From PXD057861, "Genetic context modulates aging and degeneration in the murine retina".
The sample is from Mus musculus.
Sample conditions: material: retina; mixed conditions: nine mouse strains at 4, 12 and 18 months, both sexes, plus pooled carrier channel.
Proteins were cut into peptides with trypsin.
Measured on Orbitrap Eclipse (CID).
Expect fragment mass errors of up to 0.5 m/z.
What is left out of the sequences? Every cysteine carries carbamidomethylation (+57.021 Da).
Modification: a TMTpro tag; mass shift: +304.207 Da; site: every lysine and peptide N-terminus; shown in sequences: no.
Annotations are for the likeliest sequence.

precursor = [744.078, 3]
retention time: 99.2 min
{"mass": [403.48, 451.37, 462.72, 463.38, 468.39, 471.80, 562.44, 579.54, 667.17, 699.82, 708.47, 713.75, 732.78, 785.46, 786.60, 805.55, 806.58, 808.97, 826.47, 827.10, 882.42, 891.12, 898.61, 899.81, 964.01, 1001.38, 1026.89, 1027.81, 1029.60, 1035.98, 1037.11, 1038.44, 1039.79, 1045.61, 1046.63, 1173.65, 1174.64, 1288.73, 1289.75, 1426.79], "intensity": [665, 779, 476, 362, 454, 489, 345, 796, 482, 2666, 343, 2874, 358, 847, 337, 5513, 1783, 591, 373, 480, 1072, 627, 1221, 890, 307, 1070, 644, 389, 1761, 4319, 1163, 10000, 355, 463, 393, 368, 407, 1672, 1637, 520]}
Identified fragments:
451.37,y1 +K
579.54,y2 +Q
708.47,y3 +E
805.55,y4 +P
403.48,y4^2
471.80,y5^2 +H
667.17,y8^2 +FQD
882.42,y12^2
468.39,b1 +Y
785.46,b4 +FGL
898.61,b5 +L
1045.61,b6 +F
1173.65,b7 +Q
1288.73,b8 +D
713.75,b9^2 +H
826.47,b11^2 +PE
562.44,y2-NH3
786.60,b4 13C
806.58,y4 13C
1289.75,b8 13C
Peptide call: YFGLLFQDHPEQK (confidence 99%)
Modified residues: only the fixed ones | Formula: C93[13C]14H158N20[15N]4O27 | Calculated monoisotopic mass: 2229.2079 Da | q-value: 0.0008 | Protein match: Band 4.1-like protein 2 (Epb41l2, O70318) | Species: Mus musculus | Observed mass: 2229.212 Da | Termini: one end was not made by the enzyme